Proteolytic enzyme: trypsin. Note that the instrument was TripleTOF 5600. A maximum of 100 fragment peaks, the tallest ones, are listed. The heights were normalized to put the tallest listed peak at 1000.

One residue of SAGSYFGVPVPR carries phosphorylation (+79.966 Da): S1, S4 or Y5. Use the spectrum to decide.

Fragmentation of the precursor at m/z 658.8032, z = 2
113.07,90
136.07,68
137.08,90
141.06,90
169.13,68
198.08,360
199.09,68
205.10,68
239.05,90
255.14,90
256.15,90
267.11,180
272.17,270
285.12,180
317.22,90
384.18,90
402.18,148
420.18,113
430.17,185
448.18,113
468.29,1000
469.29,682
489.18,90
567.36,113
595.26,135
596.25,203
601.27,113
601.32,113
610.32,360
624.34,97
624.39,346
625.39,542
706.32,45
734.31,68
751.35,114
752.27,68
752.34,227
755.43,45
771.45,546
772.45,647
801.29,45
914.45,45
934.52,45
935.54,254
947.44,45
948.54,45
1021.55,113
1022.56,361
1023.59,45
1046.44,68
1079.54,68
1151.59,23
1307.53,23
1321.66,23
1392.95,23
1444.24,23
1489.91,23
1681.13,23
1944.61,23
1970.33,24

The answer is S1, corresponding to S(+79.97)AGSYFGVPVPR. Modification at S1 explains b2 at 239.05 and y9 at 1021.55; modification at S4 does not. b2 at 239.05, y8 at 934.52 and y9 at 1021.55: consistent with S1, not with Y5.

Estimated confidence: 99%
Ion assignments: 272.17 y2 | 468.29 y4 | 567.36 y5 | 624.39 y6 | 771.45 y7 | 934.52 y8 | 1021.55 y9 | 239.05 b2 | 255.14 y2-NH3 | 285.12 b4-H3PO4 | 448.18 b5-H3PO4 | 595.26 b6-H3PO4 | 751.35 b8-H3PO4